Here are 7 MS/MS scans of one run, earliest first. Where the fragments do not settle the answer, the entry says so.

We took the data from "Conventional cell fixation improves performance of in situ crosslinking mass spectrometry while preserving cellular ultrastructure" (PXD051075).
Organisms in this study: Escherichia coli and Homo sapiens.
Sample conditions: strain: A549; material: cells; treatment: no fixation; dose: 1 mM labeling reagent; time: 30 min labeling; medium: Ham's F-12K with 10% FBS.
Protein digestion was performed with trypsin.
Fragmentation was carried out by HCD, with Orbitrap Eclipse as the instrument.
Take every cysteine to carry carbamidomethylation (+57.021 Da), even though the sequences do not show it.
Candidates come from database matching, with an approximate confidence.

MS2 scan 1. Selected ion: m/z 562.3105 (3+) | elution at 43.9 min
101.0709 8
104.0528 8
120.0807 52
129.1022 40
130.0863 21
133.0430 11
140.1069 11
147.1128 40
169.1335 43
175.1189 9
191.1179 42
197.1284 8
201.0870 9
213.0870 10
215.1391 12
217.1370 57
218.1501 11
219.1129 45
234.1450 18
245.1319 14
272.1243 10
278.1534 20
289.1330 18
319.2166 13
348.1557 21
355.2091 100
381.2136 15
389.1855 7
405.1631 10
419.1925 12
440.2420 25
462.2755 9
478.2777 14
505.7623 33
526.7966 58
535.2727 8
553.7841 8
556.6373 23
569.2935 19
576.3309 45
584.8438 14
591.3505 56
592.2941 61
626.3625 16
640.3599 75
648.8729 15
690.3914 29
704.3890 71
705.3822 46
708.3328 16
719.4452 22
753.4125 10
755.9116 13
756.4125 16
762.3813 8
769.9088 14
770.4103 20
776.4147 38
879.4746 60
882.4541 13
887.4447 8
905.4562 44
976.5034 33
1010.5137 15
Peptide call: RRK[+56.0262]PDTIEVQQMK (prob. 85%)
Explained peaks:
101.0709 8 Q immonium
104.0528 8 M immonium
120.0807 52 unassigned
129.1022 40 y1-H2O+
130.0863 21 y1-NH3+
133.0430 11 unassigned
140.1069 11 unassigned
147.1128 40 y1+
169.1335 43 unassigned
175.1189 9 unassigned
191.1179 42 unassigned
197.1284 8 unassigned
201.0870 9 unassigned
213.0870 10 unassigned
215.1391 12 unassigned
217.1370 57 unassigned
218.1501 11 unassigned
219.1129 45 unassigned
234.1450 18 unassigned
245.1319 14 unassigned
272.1243 10 unassigned
278.1534 20 y2+
289.1330 18 unassigned
319.2166 13 unassigned
348.1557 21 unassigned
355.2091 100 b5++
381.2136 15 unassigned
389.1855 7 y3-NH3+
405.1631 10 unassigned
419.1925 12 unassigned
440.2420 25 unassigned
462.2755 9 b7++
478.2777 14 unassigned
505.7623 33 unassigned
526.7966 58 b8++
535.2727 8 unassigned
553.7841 8 unassigned
556.6373 23 precursor-NH3+++
569.2935 19 unassigned
576.3309 45 b9++
584.8438 14 unassigned
591.3505 56 unassigned
592.2941 61 unassigned
626.3625 16 unassigned
640.3599 75 b10++
648.8729 15 unassigned
690.3914 29 unassigned
704.3890 71 b11++
705.3822 46 unassigned
708.3328 16 unassigned
719.4452 22 unassigned
753.4125 10 unassigned
755.9116 13 y12-H2O++
756.4125 16 y12-H2O++ isotope
762.3813 8 y6+
769.9088 14 b12++
770.4103 20 b12++ isotope
776.4147 38 unassigned
879.4746 60 unassigned
882.4541 13 unassigned
887.4447 8 unassigned
905.4562 44 unassigned
976.5034 33 unassigned
1010.5137 15 unassigned

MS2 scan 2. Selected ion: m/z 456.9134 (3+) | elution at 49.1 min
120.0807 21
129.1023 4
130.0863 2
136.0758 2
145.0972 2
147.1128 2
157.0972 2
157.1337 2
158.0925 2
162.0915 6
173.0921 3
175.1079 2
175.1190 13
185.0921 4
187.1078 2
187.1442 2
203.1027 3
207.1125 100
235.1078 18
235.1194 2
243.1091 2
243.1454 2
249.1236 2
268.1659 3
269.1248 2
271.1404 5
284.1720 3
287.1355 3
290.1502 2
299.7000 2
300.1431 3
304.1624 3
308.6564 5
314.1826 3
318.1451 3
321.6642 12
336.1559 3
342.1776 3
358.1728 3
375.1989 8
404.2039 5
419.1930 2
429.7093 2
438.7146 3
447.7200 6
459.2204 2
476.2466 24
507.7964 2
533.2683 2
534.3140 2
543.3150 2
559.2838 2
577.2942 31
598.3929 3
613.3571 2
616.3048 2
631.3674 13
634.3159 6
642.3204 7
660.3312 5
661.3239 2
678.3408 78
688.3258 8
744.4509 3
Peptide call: unknown

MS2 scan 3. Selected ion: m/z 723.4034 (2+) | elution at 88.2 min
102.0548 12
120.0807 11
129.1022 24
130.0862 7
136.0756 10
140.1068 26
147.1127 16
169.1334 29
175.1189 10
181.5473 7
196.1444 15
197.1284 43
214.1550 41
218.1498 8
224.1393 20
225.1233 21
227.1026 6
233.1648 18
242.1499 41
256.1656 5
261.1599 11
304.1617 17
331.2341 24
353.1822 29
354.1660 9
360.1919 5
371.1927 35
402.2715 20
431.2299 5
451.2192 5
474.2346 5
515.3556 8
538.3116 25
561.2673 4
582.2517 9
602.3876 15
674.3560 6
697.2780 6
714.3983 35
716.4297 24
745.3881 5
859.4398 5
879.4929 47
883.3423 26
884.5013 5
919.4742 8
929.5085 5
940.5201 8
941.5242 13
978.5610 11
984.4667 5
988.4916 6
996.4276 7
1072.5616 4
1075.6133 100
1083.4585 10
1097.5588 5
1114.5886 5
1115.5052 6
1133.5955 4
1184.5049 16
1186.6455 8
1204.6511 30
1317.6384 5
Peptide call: QLEPVYNSLAK[+56.0262]K (prob. 90%)
Explained peaks:
102.0548 12 E immonium
120.0807 11 unassigned
129.1022 24 y1-H2O+
130.0862 7 y1-NH3+
136.0756 10 Y immonium
140.1068 26 unassigned
147.1127 16 y1+
169.1334 29 internal PV-CO
175.1189 10 unassigned
181.5473 7 unassigned
196.1444 15 unassigned
197.1284 43 internal PV
214.1550 41 a2+
218.1498 8 unassigned
224.1393 20 b2-H2O+
225.1233 21 b2-NH3+
227.1026 6 internal EP
233.1648 18 unassigned
242.1499 41 b2+
256.1656 5 internal AK[+56.0262]
261.1599 11 unassigned
304.1617 17 unassigned
331.2341 24 y2+
353.1822 29 b3-H2O+
354.1660 9 b3-NH3+
360.1919 5 internal PVY
371.1927 35 b3+
402.2715 20 y3+
431.2299 5 unassigned
451.2192 5 b4-NH3+
474.2346 5 internal PVYN
515.3556 8 y4+
538.3116 25 y9++
561.2673 4 internal PVYNS
582.2517 9 unassigned
602.3876 15 y5+
674.3560 6 unassigned
697.2780 6 unassigned
714.3983 35 precursor-H2O++
716.4297 24 y6+
745.3881 5 unassigned
859.4398 5 unassigned
879.4929 47 y7+
883.3423 26 unassigned
884.5013 5 unassigned
919.4742 8 unassigned
929.5085 5 unassigned
940.5201 8 unassigned
941.5242 13 unassigned
978.5610 11 y8+
984.4667 5 unassigned
988.4916 6 unassigned
996.4276 7 unassigned
1072.5616 4 unassigned
1075.6133 100 y9+
1083.4585 10 unassigned
1097.5588 5 b10-H2O+
1114.5886 5 unassigned
1115.5052 6 unassigned
1133.5955 4 unassigned
1184.5049 16 unassigned
1186.6455 8 y10-H2O+
1204.6511 30 y10+
1317.6384 5 unassigned

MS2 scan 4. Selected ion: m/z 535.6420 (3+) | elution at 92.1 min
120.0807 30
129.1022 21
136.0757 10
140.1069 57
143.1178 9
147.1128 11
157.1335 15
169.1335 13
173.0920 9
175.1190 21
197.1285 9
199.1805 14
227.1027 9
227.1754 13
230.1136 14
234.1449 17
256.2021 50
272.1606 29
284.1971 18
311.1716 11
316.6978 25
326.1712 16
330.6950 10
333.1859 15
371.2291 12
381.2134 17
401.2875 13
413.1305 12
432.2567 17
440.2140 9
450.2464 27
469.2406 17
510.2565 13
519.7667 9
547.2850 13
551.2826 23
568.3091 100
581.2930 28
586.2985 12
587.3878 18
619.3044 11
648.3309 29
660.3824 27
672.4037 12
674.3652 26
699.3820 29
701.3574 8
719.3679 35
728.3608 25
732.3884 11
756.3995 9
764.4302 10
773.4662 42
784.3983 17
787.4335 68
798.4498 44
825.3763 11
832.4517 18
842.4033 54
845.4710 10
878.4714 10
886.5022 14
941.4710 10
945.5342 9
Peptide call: HGK[+56.0262]APILIATDVASR (prob. 85%)
Explained peaks:
120.0807 30 unassigned
129.1022 21 unassigned
136.0757 10 unassigned
140.1069 57 unassigned
143.1178 9 unassigned
147.1128 11 unassigned
157.1335 15 unassigned
169.1335 13 unassigned
173.0920 9 unassigned
175.1190 21 y1+
197.1285 9 unassigned
199.1805 14 unassigned
227.1027 9 unassigned
227.1754 13 unassigned
230.1136 14 unassigned
234.1449 17 unassigned
256.2021 50 unassigned
272.1606 29 unassigned
284.1971 18 unassigned
311.1716 11 unassigned
316.6978 25 unassigned
326.1712 16 unassigned
330.6950 10 b6++
333.1859 15 y3+
371.2291 12 unassigned
381.2134 17 unassigned
401.2875 13 unassigned
413.1305 12 unassigned
432.2567 17 y4+
440.2140 9 unassigned
450.2464 27 b4+
469.2406 17 unassigned
510.2565 13 unassigned
519.7667 9 unassigned
547.2850 13 y5+
551.2826 23 unassigned
568.3091 100 unassigned
581.2930 28 unassigned
586.2985 12 unassigned
587.3878 18 unassigned
619.3044 11 unassigned
648.3309 29 y6+
660.3824 27 b6+
672.4037 12 unassigned
674.3652 26 unassigned
699.3820 29 unassigned
701.3574 8 y7-H2O+
719.3679 35 y7+
728.3608 25 unassigned
732.3884 11 unassigned
756.3995 9 unassigned
764.4302 10 unassigned
773.4662 42 b7+
784.3983 17 unassigned
787.4335 68 unassigned
798.4498 44 unassigned
825.3763 11 unassigned
832.4517 18 y8+
842.4033 54 unassigned
845.4710 10 unassigned
878.4714 10 unassigned
886.5022 14 unassigned
941.4710 10 unassigned
945.5342 9 y9+

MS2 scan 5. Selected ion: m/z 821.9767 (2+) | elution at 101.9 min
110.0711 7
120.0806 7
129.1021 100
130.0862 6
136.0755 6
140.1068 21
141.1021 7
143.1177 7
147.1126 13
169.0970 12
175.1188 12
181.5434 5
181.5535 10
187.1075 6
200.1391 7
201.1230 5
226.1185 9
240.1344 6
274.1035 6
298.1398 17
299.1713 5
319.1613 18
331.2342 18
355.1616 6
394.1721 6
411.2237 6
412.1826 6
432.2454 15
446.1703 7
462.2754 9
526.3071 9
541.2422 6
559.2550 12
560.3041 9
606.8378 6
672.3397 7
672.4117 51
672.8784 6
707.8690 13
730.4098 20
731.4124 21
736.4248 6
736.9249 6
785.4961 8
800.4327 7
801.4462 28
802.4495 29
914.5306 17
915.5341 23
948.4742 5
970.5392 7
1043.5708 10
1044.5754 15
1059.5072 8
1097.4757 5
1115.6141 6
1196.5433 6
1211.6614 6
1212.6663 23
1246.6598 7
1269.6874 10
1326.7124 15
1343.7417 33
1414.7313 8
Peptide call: GLKPSCTIIPLMK[+56.0262]K selected as M+1 (prob. 90%)
Explained peaks:
110.0711 7 unassigned
120.0806 7 unassigned
129.1021 100 y1-H2O+
130.0862 6 y1-NH3+
136.0755 6 unassigned
140.1068 21 unassigned
141.1021 7 unassigned
143.1177 7 a2+
147.1126 13 y1+
169.0970 12 unassigned
175.1188 12 unassigned
181.5434 5 unassigned
181.5535 10 unassigned
187.1075 6 unassigned
200.1391 7 unassigned
201.1230 5 unassigned
226.1185 9 unassigned
240.1344 6 unassigned
274.1035 6 unassigned
298.1398 17 unassigned
299.1713 5 unassigned
319.1613 18 unassigned
331.2342 18 y2+
355.1616 6 unassigned
394.1721 6 unassigned
411.2237 6 unassigned
412.1826 6 unassigned
432.2454 15 unassigned
446.1703 7 internal PSCT
462.2754 9 y3+
526.3071 9 internal PLMK[+56.0262]
541.2422 6 unassigned
559.2550 12 internal PSCTI
560.3041 9 unassigned
606.8378 6 unassigned
672.3397 7 internal PSCTII
672.4117 51 y5+
672.8784 6 unassigned
707.8690 13 unassigned
730.4098 20 unassigned
731.4124 21 unassigned
736.4248 6 y12++
736.9249 6 y12++ isotope
785.4961 8 y6+
800.4327 7 unassigned
801.4462 28 unassigned
802.4495 29 unassigned
914.5306 17 unassigned
915.5341 23 unassigned
948.4742 5 unassigned
970.5392 7 b9+
1043.5708 10 unassigned
1044.5754 15 unassigned
1059.5072 8 unassigned
1097.4757 5 unassigned
1115.6141 6 unassigned
1196.5433 6 unassigned
1211.6614 6 unassigned
1212.6663 23 unassigned
1246.6598 7 unassigned
1269.6874 10 unassigned
1326.7124 15 y11-NH3+
1343.7417 33 y11+
1414.7313 8 unassigned

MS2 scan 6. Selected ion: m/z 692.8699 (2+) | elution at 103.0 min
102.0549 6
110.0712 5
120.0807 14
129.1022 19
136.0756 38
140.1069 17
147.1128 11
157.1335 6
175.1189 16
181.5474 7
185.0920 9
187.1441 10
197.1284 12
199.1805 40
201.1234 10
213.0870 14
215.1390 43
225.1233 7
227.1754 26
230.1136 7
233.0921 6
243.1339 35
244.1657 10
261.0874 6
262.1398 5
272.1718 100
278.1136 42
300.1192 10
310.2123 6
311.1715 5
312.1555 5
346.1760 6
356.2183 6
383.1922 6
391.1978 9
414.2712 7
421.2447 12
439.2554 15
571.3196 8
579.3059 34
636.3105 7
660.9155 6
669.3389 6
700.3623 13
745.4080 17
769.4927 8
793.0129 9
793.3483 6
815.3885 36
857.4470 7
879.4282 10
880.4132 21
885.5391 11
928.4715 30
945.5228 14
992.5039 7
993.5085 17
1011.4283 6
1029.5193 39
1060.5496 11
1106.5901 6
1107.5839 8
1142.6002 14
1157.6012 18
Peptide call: ELLTLDEK[+56.0262]DPR (prob. 90%)
Explained peaks:
102.0549 6 a1+
110.0712 5 unassigned
120.0807 14 unassigned
129.1022 19 unassigned
136.0756 38 unassigned
140.1069 17 unassigned
147.1128 11 unassigned
157.1335 6 unassigned
175.1189 16 y1+
181.5474 7 unassigned
185.0920 9 unassigned
187.1441 10 unassigned
197.1284 12 unassigned
199.1805 40 unassigned
201.1234 10 unassigned
213.0870 14 unassigned
215.1390 43 a2+
225.1233 7 b2-H2O+
227.1754 26 unassigned
230.1136 7 unassigned
233.0921 6 unassigned
243.1339 35 b2+
244.1657 10 unassigned
261.0874 6 unassigned
262.1398 5 unassigned
272.1718 100 y2+
278.1136 42 unassigned
300.1192 10 unassigned
310.2123 6 unassigned
311.1715 5 unassigned
312.1555 5 unassigned
346.1760 6 unassigned
356.2183 6 b3+
383.1922 6 unassigned
391.1978 9 unassigned
414.2712 7 unassigned
421.2447 12 unassigned
439.2554 15 b4-H2O+
571.3196 8 y4+
579.3059 34 unassigned
636.3105 7 unassigned
660.9155 6 unassigned
669.3389 6 unassigned
700.3623 13 y5+
745.4080 17 unassigned
769.4927 8 unassigned
793.0129 9 unassigned
793.3483 6 unassigned
815.3885 36 y6+
857.4470 7 unassigned
879.4282 10 unassigned
880.4132 21 unassigned
885.5391 11 unassigned
928.4715 30 y7+
945.5228 14 unassigned
992.5039 7 unassigned
993.5085 17 unassigned
1011.4283 6 unassigned
1029.5193 39 y8+
1060.5496 11 unassigned
1106.5901 6 unassigned
1107.5839 8 unassigned
1142.6002 14 y9+
1157.6012 18 unassigned

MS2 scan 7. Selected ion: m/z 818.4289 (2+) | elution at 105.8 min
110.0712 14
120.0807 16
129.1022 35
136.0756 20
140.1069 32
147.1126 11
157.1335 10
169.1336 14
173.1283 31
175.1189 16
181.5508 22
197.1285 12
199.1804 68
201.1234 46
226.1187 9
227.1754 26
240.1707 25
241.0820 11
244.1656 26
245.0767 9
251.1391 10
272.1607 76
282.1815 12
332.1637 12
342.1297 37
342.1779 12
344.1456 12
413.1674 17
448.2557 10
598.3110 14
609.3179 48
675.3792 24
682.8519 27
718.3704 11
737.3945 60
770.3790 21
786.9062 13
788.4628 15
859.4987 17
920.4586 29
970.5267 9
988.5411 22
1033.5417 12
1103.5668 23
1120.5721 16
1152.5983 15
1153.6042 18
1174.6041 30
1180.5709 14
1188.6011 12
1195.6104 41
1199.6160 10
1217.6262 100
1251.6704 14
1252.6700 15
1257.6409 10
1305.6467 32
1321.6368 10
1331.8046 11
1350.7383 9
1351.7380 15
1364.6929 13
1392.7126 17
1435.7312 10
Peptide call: SIAFPSIGSGRN[+0.9840]GFPK (prob. 98%)
Explained peaks:
110.0712 14 unassigned
120.0807 16 F immonium
129.1022 35 y1-H2O+
136.0756 20 unassigned
140.1069 32 unassigned
147.1126 11 y1+
157.1335 10 unassigned
169.1336 14 unassigned
173.1283 31 a2+
175.1189 16 unassigned
181.5508 22 unassigned
197.1285 12 unassigned
199.1804 68 unassigned
201.1234 46 b2+
226.1187 9 unassigned
227.1754 26 unassigned
240.1707 25 unassigned
241.0820 11 unassigned
244.1656 26 y2+
245.0767 9 unassigned
251.1391 10 unassigned
272.1607 76 b3+
282.1815 12 unassigned
332.1637 12 unassigned
342.1297 37 unassigned
342.1779 12 unassigned
344.1456 12 unassigned
413.1674 17 unassigned
448.2557 10 y4+
598.3110 14 unassigned
609.3179 48 y12++
675.3792 24 unassigned
682.8519 27 y13++
718.3704 11 y14++
737.3945 60 unassigned
770.3790 21 unassigned
786.9062 13 unassigned
788.4628 15 unassigned
859.4987 17 unassigned
920.4586 29 y9+
970.5267 9 unassigned
988.5411 22 unassigned
1033.5417 12 y10+
1103.5668 23 unassigned
1120.5721 16 y11+
1152.5983 15 unassigned
1153.6042 18 unassigned
1174.6041 30 unassigned
1180.5709 14 unassigned
1188.6011 12 b12+
1195.6104 41 unassigned
1199.6160 10 y12-H2O+
1217.6262 100 y12+
1251.6704 14 unassigned
1252.6700 15 unassigned
1257.6409 10 unassigned
1305.6467 32 unassigned
1321.6368 10 unassigned
1331.8046 11 unassigned
1350.7383 9 unassigned
1351.7380 15 unassigned
1364.6929 13 y13+
1392.7126 17 unassigned
1435.7312 10 y14+